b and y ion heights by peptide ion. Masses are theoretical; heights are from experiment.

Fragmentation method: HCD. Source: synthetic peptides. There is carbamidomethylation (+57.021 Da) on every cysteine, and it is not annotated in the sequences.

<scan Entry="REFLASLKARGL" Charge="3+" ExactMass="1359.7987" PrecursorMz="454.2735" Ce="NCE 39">
<mz_array>132.102 189.123 272.682 286.151 329.224 345.224 372.740 408.259 416.262 433.219 544.357 546.303 617.341 657.441 704.373 744.473 815.510 817.457 928.594</mz_array>
<intensity_array>2 2 7 25 3 7 3 1 77 81 100 61 34 24 26 31 13 2 1</intensity_array>
<annotation>"y(1)" "y(2)" "y(5)^2" "b(2)" "y(6)^2" "y(3)" "y(7)^2" "y(8)^2" "y(4)" "b(3)" "y(5)" "b(4)" "b(5)" "y(6)" "b(6)" "y(7)" "y(8)" "b(7)" "y(9)"</annotation>
</scan>

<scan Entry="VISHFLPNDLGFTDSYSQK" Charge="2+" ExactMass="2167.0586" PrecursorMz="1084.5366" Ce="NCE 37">
<mz_array>147.113 213.160 275.171 300.192 362.203 437.251 512.267 525.267 584.319 612.299 697.403 727.326 828.373 975.442 1023.526 1032.463 1136.610 1145.547 1193.631 1260.574 1374.617 1471.670 1584.754</mz_array>
<intensity_array>19 10 15 3 51 73 3 17 100 43 40 32 26 11 11 30 5 19 9 7 6 42 7</intensity_array>
<annotation>"y(1)" "b(2)" "y(2)" "b(3)" "y(3)" "b(4)" "b(9)^2" "y(4)" "b(5)" "y(5)" "b(6)" "y(6)" "y(7)" "y(8)" "b(9)" "y(9)" "b(10)" "y(10)" "b(11)" "y(11)" "y(12)" "y(13)" "y(14)"</annotation>
</scan>

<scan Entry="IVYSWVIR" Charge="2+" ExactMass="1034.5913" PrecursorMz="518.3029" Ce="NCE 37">
<mz_array>175.119 213.160 288.203 387.271 573.351 660.383 823.446 922.515</mz_array>
<intensity_array>18 21 5 8 15 34 100 17</intensity_array>
<annotation>"y(1)" "b(2)" "y(2)" "y(3)" "y(4)" "y(5)" "y(6)" "y(7)"</annotation>
</scan>

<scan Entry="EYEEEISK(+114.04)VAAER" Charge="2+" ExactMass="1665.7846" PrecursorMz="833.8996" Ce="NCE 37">
<mz_array>175.119 293.113 304.162 375.199 422.156 446.236 545.304 551.198 680.241 787.442 874.474 987.558 1116.601 1245.643 1374.686</mz_array>
<intensity_array>32 25 8 18 10 34 31 5 3 21 100 55 38 30 21</intensity_array>
<annotation>"y(1)" "b(2)" "y(2)" "y(3)" "b(3)" "y(4)" "y(5)" "b(4)" "b(5)" "y(6)" "y(7)" "y(8)" "y(9)" "y(10)" "y(11)"</annotation>
</scan>

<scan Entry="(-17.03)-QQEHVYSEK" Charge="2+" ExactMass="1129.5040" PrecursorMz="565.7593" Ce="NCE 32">
<mz_array>147.113 240.098 276.155 363.187 369.140 381.693 446.214 506.199 526.251 605.268 625.319 762.378 768.331 855.363 891.421 984.406</mz_array>
<intensity_array>68 26 20 41 4 35 19 100 74 70 49 24 38 17 7 19</intensity_array>
<annotation>"y(1)" "b(2)" "y(2)" "y(3)" "b(3)" "y(6)^2" "y(7)^2" "b(4)" "y(4)" "b(5)" "y(5)" "y(6)" "b(6)" "b(7)" "y(7)" "b(8)"</annotation>
</scan>

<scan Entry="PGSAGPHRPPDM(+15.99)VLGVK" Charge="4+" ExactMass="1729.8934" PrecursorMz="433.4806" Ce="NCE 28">
<mz_array>147.113 155.081 208.647 242.114 246.181 258.181 286.484 302.646 303.203 313.151 357.177 370.172 380.696 389.212 406.189 416.287 422.233 429.222 439.212 454.583 467.225 473.591 476.907 486.265 495.914 497.270 515.355 526.280 535.262 545.287 564.316 604.284 608.780 632.845 658.314 662.391 681.372 709.882 714.856 743.367 745.401 760.385 971.523</mz_array>
<intensity_array>76 12 2 7 9 1 2 5 26 5 73 15 7 1 61 37 5 18 35 16 1 24 6 12 15 15 12 20 28 100 22 4 67 28 45 15 17 19 8 65 10 5 6</intensity_array>
<annotation>"y(1)" "b(2)" "y(4)^2" "b(3)" "y(2)" "y(5)^2" "b(9)^3" "b(7)^2" "y(3)" "b(4)" "b(11)^3" "b(5)" "b(8)^2" "y(7)^2" "b(12)^3" "y(4)" "y(11)^3" "b(9)^2" "b(13)^3" "y(12)^3" "b(6)" "y(13)^3" "b(14)^3" "y(9)^2" "b(15)^3" "y(14)^3" "y(5)" "y(15)^3" "b(11)^2" "y(16)^3" "y(10)^2" "b(7)" "b(12)^2" "y(11)^2" "b(13)^2" "y(6)" "y(12)^2" "y(13)^2" "b(14)^2" "b(15)^2" "y(14)^2" "b(8)" "y(9)"</annotation>
</scan>

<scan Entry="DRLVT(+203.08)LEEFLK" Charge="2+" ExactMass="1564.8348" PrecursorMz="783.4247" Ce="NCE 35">
<mz_array>147.113 260.197 272.135 385.219 407.265 484.288 536.308 665.350 725.911 778.435 788.415 901.499 1030.542 1159.584 1306.652 1419.737</mz_array>
<intensity_array>100 59 13 4 27 12 16 7 6 5 2 3 13 40 30 9</intensity_array>
<annotation>"y(1)" "y(2)" "b(2)" "b(3)" "y(3)" "b(4)" "y(4)" "y(5)" "y(10)^2" "y(6)" "b(5)" "b(6)" "b(7)" "b(8)" "b(9)" "b(10)"</annotation>
</scan>

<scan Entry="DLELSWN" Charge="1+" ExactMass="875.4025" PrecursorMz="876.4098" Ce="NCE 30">
<mz_array>133.061 229.118 319.140 358.161 406.172 471.245 519.256 558.277</mz_array>
<intensity_array>10 56 30 100 9 17 5 13</intensity_array>
<annotation>"y(1)" "b(2)" "y(2)" "b(3)" "y(3)" "b(4)" "y(4)" "b(5)"</annotation>
</scan>

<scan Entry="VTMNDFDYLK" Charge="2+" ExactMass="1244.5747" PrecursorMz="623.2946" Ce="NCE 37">
<mz_array>147.113 201.123 260.197 423.260 446.207 538.287 561.234 685.356 800.383 914.425 1045.466 1146.514</mz_array>
<intensity_array>68 88 60 93 2 56 2 63 47 100 52 26</intensity_array>
<annotation>"y(1)" "b(2)" "y(2)" "y(3)" "b(4)" "y(4)" "b(5)" "y(5)" "y(6)" "y(7)" "y(8)" "y(9)"</annotation>
</scan>

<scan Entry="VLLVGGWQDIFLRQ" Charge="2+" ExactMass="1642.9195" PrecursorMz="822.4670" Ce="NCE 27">
<mz_array>147.076 213.160 303.178 326.244 416.262 425.312 482.334 539.355 553.293 563.330 610.315 659.849 676.414 716.391 725.434 749.432 772.933 791.441 853.493 919.500 968.520 1081.604 1105.579 1162.600 1219.622 1228.672 1318.690 1341.757 1431.774</mz_array>
<intensity_array>3 75 20 84 12 14 5 3 1 29 4 16 9 21 4 2 4 16 2 20 3 3 12 27 100 2 33 1 12</intensity_array>
<annotation>"y(1)" "b(2)" "y(2)" "b(3)" "y(3)" "b(4)" "b(5)" "b(6)" "y(8)^2" "y(4)" "y(10)^2" "y(11)^2" "y(5)" "y(12)^2" "b(7)" "b(13)^2" "y(13)^2" "y(6)" "b(8)" "y(7)" "b(9)" "b(10)" "y(8)" "y(9)" "y(10)" "b(11)" "y(11)" "b(12)" "y(12)"</annotation>
</scan>